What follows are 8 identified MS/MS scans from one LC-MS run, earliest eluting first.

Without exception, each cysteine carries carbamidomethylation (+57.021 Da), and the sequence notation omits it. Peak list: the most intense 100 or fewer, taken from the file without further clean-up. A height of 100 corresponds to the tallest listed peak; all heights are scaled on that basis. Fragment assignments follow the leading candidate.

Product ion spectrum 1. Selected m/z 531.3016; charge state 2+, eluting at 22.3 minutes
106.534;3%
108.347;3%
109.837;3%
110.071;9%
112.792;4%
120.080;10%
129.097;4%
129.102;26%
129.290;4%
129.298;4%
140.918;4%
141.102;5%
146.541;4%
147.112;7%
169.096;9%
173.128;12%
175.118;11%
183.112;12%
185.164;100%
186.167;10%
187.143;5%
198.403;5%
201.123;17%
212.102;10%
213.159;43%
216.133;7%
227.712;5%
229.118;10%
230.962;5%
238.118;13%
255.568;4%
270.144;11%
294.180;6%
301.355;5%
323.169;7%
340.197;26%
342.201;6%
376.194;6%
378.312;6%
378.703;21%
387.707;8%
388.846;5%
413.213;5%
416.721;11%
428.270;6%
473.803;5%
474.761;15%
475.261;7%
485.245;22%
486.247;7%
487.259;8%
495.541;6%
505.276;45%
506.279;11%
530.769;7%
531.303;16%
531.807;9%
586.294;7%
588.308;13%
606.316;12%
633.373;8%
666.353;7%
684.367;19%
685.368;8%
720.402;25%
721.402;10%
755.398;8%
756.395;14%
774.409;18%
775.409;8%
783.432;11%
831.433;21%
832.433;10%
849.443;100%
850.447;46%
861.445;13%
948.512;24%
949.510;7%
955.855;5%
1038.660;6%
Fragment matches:
294.18	y2
505.28	y4
633.37	y5
720.40	y6
849.44	y7
948.51	y8
474.76	y8^2+
213.16	b2
342.20	b3
831.43	y7-H2O
185.16	a2
531.30	p^2+
201.12	int(VE-CO)
212.10	int(PN)
216.13	int(SK)
229.12	int(VE)
340.20	int(KPN)
120.08	imm(F)
186.17	a2 iso1
475.26	y8^2+ iso1
506.28	y4 iso1
531.81	p^2+ iso1
721.40	y6 iso1
832.43	y7-H2O iso1
850.45	y7 iso1
949.51	y8 iso1
Leading candidate: IVESKPNKF
Match confidence: 99%

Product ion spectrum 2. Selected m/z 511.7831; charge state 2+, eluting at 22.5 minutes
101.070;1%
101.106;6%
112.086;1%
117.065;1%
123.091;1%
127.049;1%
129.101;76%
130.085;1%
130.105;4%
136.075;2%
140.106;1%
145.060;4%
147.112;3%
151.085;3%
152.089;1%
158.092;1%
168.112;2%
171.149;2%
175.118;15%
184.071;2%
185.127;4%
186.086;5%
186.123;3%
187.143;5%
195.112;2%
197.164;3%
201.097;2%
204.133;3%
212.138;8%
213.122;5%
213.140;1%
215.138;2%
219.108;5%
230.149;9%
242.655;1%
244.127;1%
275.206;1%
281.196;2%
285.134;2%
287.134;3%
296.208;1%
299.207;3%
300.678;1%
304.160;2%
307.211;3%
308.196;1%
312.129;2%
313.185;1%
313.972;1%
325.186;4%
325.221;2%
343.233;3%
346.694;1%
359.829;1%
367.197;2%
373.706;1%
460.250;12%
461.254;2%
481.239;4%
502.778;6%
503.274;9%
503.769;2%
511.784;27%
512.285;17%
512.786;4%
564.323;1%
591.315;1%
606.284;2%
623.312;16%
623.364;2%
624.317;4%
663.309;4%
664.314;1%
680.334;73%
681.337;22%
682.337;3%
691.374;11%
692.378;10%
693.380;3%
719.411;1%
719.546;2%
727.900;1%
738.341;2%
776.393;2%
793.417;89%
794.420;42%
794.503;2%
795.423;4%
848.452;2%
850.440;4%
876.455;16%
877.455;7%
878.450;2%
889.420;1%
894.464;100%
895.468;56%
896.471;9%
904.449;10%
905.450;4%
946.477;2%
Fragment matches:
175.12	y1
304.16	y2
460.25	y4
623.31	y5
680.33	y6
793.42	y7
894.46	y8
230.15	b2
343.23	b3
719.41	b7
848.45	b8
158.09	y1-NH3
287.13	y2-NH3
606.28	y5-NH3
663.31	y6-NH3
776.39	y7-NH3
876.46	y8-H2O
212.14	b2-H2O
213.12	b2-NH3
325.22	b3-H2O
101.11	a1
502.78	p-H2O^2+
503.27	p-NH3^2+
511.78	p^2+
187.14	int(TI-CO)
215.14	int(TI)
112.09	imm(R-NH3)
136.08	imm(Y)
213.14	b2-H2O iso1
461.25	y4 iso1
512.29	p^2+ iso1
512.79	p^2+ iso2
624.32	y5 iso1
664.31	y6-NH3 iso1
681.34	y6 iso1
682.34	y6 iso2
794.42	y7 iso1
795.42	y7 iso2
877.46	y8-H2O iso1
895.47	y8 iso1
896.47	y8 iso2
Leading candidate: KTIGYGVER
Match confidence: 99%

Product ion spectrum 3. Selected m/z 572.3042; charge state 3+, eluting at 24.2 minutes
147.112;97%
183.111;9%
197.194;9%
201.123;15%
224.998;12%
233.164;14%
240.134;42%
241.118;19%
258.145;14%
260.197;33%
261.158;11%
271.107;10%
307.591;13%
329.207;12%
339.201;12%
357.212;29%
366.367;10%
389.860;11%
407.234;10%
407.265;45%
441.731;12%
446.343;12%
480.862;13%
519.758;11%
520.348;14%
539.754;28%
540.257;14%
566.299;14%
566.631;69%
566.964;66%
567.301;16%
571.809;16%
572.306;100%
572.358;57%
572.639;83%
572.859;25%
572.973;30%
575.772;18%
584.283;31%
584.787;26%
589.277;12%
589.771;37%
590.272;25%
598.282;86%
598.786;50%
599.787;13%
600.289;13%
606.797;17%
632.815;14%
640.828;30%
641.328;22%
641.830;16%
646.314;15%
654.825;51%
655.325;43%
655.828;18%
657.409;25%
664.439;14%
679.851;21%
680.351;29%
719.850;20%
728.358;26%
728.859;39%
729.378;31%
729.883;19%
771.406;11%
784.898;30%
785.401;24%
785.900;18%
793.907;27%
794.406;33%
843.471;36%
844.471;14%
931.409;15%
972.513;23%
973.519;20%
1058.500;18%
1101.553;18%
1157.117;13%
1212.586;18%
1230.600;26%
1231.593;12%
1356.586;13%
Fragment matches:
147.11	y1
260.20	y2
407.27	y3
520.35	y4
657.41	y5
329.21	y5^2+
843.47	y7
972.51	y8
1101.55	y9
1230.60	y10
679.85	y11^2+
729.38	y12^2+
793.91	y13^2+
258.15	b2
357.21	b3
1058.50	b9
598.28	b10^2+
654.83	b11^2+
728.36	b12^2+
784.90	b13^2+
1212.59	y10-H2O
606.80	y10-H2O^2+
240.13	b2-H2O
241.12	b2-NH3
339.20	b3-H2O
589.28	b10-H2O^2+
589.77	b10-NH3^2+
646.31	b11-NH3^2+
719.85	b12-NH3^2+
566.30	p-H2O^3+
566.63	p-NH3^3+
572.31	p^3+
233.16	int(IF-CO)
261.16	int(IF)
566.96	p-NH3^3+ iso1
567.30	p-NH3^3+ iso2
572.64	p^3+ iso1
572.97	p^3+ iso2
590.27	b10-NH3^2+ iso1
598.79	b10^2+ iso1
655.33	b11^2+ iso1
655.83	b11^2+ iso2
680.35	y11^2+ iso1
728.86	b12^2+ iso1
729.88	y12^2+ iso1
785.40	b13^2+ iso1
785.90	b13^2+ iso2
794.41	y13^2+ iso1
844.47	y7 iso1
973.52	y8 iso1
1231.59	y10 iso1
Leading candidate: KEVKEEEGEHIFIK
Match confidence: 99%

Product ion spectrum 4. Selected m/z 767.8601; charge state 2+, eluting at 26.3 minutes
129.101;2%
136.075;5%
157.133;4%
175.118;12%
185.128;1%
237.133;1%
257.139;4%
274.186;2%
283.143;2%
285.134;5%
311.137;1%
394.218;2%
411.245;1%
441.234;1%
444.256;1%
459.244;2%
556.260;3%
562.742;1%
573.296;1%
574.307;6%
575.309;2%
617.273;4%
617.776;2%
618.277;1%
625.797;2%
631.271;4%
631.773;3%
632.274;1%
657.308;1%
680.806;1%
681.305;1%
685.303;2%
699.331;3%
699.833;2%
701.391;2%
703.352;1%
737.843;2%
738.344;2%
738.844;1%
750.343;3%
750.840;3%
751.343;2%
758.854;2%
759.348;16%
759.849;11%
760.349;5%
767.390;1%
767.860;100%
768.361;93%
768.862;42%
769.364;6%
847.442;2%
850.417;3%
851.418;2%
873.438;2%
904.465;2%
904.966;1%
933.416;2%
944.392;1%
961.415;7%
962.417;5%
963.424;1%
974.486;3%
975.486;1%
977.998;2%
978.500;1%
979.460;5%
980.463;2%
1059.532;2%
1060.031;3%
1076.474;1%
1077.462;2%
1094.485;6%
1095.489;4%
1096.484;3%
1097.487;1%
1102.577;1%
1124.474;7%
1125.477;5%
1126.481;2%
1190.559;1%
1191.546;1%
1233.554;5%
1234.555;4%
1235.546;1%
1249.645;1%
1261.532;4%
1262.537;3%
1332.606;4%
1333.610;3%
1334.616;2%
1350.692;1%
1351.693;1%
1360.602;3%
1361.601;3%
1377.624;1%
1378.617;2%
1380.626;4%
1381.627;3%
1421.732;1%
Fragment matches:
175.12	y1
274.19	y2
411.25	y3
574.31	y4
703.35	y5
850.42	y6
979.46	y7
1094.49	y8
625.80	y9^2+
699.33	y10^2+
285.13	b2
441.23	b3
556.26	b4
685.30	b5
961.42	b7
1124.47	b8
562.74	b8^2+
1261.53	b9
631.27	b9^2+
1360.60	b10
680.81	b10^2+
394.22	y3-NH3
1076.47	y8-H2O
1077.46	y8-NH3
1233.55	y9-NH3
1380.63	y10-NH3
944.39	b7-NH3
257.14	a2
657.31	a5
933.42	a7
1096.48	a8
1332.61	a10
758.85	p-H2O^2+
759.35	p-NH3^2+
767.86	p^2+
237.13	int(HV)
136.08	imm(Y)
575.31	y4 iso1
631.77	b9^2+ iso1
632.27	b9^2+ iso2
681.31	b10^2+ iso1
699.83	y10^2+ iso1
759.85	p-NH3^2+ iso1
760.35	p-NH3^2+ iso2
768.36	p^2+ iso1
768.86	p^2+ iso2
769.36	p^2+ iso3
851.42	y6 iso1
962.42	b7 iso1
963.42	b7 iso2
980.46	y7 iso1
1095.49	y8 iso1
1097.49	a8 iso1
1125.48	b8 iso1
1126.48	b8 iso2
1234.56	y9-NH3 iso1
1262.54	b9 iso1
1333.61	a10 iso1
1334.62	a10 iso2
1361.60	b10 iso1
1381.63	y10-NH3 iso1
Leading candidate: HFRDEFEYHVR
Match confidence: 99%

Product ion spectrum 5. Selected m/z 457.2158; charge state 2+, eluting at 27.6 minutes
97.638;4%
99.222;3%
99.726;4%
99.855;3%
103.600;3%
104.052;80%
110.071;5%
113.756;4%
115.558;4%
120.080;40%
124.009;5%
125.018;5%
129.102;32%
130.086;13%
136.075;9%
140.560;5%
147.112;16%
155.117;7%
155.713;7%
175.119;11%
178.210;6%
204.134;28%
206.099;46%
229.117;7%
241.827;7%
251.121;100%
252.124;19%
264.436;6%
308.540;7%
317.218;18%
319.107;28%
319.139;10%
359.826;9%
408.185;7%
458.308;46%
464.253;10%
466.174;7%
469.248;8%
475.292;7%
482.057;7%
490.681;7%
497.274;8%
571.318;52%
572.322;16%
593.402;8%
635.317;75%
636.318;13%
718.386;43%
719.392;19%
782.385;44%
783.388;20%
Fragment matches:
147.11	y1
204.13	y2
317.22	y3
464.25	y4
635.32	y6
782.39	y7
129.10	y1-H2O
130.09	y1-NH3
571.32	y6-CH4SO
718.39	y7-CH4SO
251.12	a2
319.11	int(GNM(ox))
319.14	int(FGN)
466.17	int(FGNM(ox))
104.05	imm(M)
120.08	imm(F)
252.12	a2 iso1
572.32	y6-CH4SO iso1
636.32	y6 iso1
719.39	y7-CH4SO iso1
783.39	y7 iso1
Leading candidate: MFGNM(ox)IGK
Match confidence: 99%

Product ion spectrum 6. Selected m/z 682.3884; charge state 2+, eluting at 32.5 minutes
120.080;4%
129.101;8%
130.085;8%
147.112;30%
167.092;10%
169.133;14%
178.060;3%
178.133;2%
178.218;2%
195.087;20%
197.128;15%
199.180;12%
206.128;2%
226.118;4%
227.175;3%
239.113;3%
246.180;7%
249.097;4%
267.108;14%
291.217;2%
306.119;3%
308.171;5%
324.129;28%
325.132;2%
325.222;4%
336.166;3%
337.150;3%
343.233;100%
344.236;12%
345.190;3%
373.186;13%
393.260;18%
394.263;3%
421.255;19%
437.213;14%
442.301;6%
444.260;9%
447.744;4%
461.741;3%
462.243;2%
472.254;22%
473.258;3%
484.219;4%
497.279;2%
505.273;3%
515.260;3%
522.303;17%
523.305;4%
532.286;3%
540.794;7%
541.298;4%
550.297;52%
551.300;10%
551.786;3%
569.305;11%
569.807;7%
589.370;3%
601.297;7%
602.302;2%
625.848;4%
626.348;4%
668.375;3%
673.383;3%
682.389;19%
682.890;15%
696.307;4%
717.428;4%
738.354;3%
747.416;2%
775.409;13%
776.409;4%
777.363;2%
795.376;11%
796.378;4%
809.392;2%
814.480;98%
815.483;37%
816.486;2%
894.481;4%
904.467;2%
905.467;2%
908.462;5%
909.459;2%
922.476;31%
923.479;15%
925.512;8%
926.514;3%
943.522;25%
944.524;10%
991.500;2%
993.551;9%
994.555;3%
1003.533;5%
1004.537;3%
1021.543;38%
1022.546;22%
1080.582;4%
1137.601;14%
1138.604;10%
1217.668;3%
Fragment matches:
147.11	y1
246.18	y2
343.23	y3
442.30	y4
589.37	y5
717.43	y7
814.48	y8
943.52	y9
1080.58	y10
540.79	y10^2+
1137.60	y11
569.31	y11^2+
625.85	y12^2+
227.18	b2
421.26	b4
550.30	b5
775.41	b8
922.48	b9
461.74	b9^2+
1021.54	b10
1217.67	b12
129.10	y1-H2O
130.09	y1-NH3
325.22	y3-H2O
925.51	y9-H2O
532.29	b5-H2O
904.47	b9-H2O
1003.53	b10-H2O
199.18	a2
393.26	a4
522.30	a5
747.42	a8
894.48	a9
993.55	a10
673.38	p-H2O^2+
682.39	p^2+
167.09	int(GH-CO)
169.13	int(VP-CO)
195.09	int(GH)
197.13	int(VP)
226.12	int(PGA)
239.11	int(HE-CO)
249.10	int(HE-H2O)
267.11	int(HE)
306.12	int(GHE-H2O)
308.17	int(LGH)
324.13	int(GHE)
373.19	int(PGAF)
437.21	int(LGHE)
472.25	int(PGAFV)
120.08	imm(F)
325.13	int(GHE) iso1
344.24	y3 iso1
394.26	a4 iso1
462.24	b9^2+ iso1
473.26	int(PGAFV) iso1
523.31	a5 iso1
541.30	y10^2+ iso1
551.30	b5 iso1
569.81	y11^2+ iso1
626.35	y12^2+ iso1
682.89	p^2+ iso1
776.41	b8 iso1
815.48	y8 iso1
816.49	y8 iso2
905.47	b9-H2O iso1
923.48	b9 iso1
926.51	y9-H2O iso1
944.52	y9 iso1
994.56	a10 iso1
1004.54	b10-H2O iso1
1022.55	b10 iso1
1138.60	y11 iso1
Leading candidate: LLGHEPGAFVPVK
Match confidence: 99%

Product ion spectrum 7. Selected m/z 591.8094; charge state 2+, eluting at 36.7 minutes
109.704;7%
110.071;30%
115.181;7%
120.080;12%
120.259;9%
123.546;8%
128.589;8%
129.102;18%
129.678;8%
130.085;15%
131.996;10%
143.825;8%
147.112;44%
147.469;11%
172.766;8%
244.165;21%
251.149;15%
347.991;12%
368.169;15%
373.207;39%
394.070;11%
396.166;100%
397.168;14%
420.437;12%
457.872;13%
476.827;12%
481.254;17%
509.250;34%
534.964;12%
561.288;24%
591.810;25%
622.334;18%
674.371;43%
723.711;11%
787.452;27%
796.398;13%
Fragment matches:
147.11	y1
373.21	y3
561.29	y5
674.37	y6
787.45	y7
396.17	b3
509.25	b4
622.33	b5
129.10	y1-H2O
130.09	y1-NH3
368.17	a3
481.25	a4
591.81	p^2+
251.15	int(HI)
110.07	imm(H)
120.08	imm(F)
397.17	b3 iso1
Leading candidate: (pyro)-QFHIITSPEK
Match confidence: 99%

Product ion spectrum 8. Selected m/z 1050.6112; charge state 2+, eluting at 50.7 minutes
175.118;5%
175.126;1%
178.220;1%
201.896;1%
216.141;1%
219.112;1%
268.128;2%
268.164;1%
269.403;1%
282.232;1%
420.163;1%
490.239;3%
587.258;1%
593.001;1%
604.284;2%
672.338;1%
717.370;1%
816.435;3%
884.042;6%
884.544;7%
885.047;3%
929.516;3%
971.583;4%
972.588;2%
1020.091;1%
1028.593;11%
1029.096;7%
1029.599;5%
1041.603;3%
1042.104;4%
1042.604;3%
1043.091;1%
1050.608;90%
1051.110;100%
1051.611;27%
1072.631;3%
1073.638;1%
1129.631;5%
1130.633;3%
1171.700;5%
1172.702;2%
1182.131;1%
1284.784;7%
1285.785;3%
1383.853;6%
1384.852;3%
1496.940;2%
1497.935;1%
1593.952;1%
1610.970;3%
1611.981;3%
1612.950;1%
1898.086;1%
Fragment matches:
175.12	y1
971.58	y9
1072.63	y10
1171.70	y11
1284.78	y12
1383.85	y13
1496.94	y14
1610.97	y15
884.04	y16^2+
219.11	b2
490.24	b4
604.28	b5
717.37	b6
816.44	b7
929.52	b8
1028.59	b9
1129.63	b10
1593.95	y15-NH3
587.26	b5-NH3
1041.60	p-H2O^2+
1050.61	p^2+
884.54	y16^2+ iso1
885.05	y16^2+ iso2
972.59	y9 iso1
1029.60	b9 iso1
1042.10	p-H2O^2+ iso1
1042.60	p-H2O^2+ iso2
1051.11	p^2+ iso1
1051.61	p^2+ iso2
1073.64	y10 iso1
1130.63	b10 iso1
1172.70	y11 iso1
1285.79	y12 iso1
1384.85	y13 iso1
1497.94	y14 iso1
1611.98	y15 iso1
Leading candidate: AFDRNIVIVTPSTLLATLR
Match confidence: 99%

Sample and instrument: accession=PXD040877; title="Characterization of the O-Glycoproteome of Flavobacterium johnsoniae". This one is from Flavobacterium johnsoniae UW101. Recorded for this sample: strain: UW101; extract: SDS-PAGE gel bands, trypsin digest. Digestion enzyme: trypsin. Analysis was carried out on Orbitrap Fusion Lumos.